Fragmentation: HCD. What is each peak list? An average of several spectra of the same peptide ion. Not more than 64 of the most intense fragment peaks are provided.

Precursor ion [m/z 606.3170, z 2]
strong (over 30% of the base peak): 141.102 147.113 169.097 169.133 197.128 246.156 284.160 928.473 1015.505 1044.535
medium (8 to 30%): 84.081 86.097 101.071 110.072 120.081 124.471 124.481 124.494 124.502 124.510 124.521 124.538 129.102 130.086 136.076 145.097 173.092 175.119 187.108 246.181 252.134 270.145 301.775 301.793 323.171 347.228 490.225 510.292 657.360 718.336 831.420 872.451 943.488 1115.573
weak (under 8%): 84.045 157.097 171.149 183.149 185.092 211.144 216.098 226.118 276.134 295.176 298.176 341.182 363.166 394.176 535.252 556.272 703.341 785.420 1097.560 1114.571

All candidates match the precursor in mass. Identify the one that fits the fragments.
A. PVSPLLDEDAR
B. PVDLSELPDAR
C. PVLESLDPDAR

A (PVSPLLDEDAR). Ion matches (b and y): 10 for A, 5 for B and 5 for C.

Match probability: 0.99
Peaks accounted for: 175.119: y1, 246.156: y2, 490.225: y4, 718.336: y6, 831.420: y7, 928.473: y8, 1015.505: y9, 1114.571: y10, 197.128: b2, 284.160: b3, 169.133: a2, 298.176: internal SPL, 84.045: immonium E-H2O, 86.097: immonium L/I